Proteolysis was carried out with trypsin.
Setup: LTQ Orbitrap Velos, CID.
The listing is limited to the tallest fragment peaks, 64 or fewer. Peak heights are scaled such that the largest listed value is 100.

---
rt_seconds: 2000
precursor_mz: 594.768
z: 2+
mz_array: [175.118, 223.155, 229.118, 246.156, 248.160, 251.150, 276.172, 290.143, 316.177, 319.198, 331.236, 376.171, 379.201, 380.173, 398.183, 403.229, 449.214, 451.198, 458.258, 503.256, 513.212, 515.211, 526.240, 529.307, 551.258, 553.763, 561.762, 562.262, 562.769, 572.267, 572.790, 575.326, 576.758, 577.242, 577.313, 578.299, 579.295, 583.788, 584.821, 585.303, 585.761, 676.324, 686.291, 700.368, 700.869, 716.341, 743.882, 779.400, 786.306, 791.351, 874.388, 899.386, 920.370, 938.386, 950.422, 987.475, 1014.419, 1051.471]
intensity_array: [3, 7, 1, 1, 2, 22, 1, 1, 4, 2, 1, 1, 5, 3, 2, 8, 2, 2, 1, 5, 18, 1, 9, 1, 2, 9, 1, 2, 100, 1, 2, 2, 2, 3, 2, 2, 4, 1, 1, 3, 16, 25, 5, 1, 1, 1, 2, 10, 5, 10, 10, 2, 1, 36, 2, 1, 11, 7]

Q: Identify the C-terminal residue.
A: It is arginine (R).

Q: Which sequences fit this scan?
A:
  HLM[Oxidation]DSGELDR 99%

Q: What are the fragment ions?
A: 175.118 -> y1, 223.155 -> a2, 229.118 -> internal-LD, 251.150 -> b2, 290.143 -> y2, 380.173 -> b3-H2O, 398.183 -> b3, 403.229 -> y3, 449.214 -> b4-CH4SO, 513.212 -> b4, 526.240 -> y9++, 562.769 -> parent-CH4SO++, 572.267 -> y5-NH3, 585.761 -> parent-H2O++, 676.324 -> y6, 786.306 -> b7, 791.351 -> y7, 874.388 -> y8-CH4SO, 899.386 -> b8, 920.370 -> y8-H2O, 938.386 -> y8, 950.422 -> b9-CH4SO, 987.475 -> y9-CH4SO, 1014.419 -> b9, 1051.471 -> y9

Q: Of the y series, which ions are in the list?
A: y1, y2, y3, y6, y7, y8 and y9.

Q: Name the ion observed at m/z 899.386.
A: The ion b8 accounts for m/z 899.386: the first 8 residues (HLMDSGEL), charge 1+.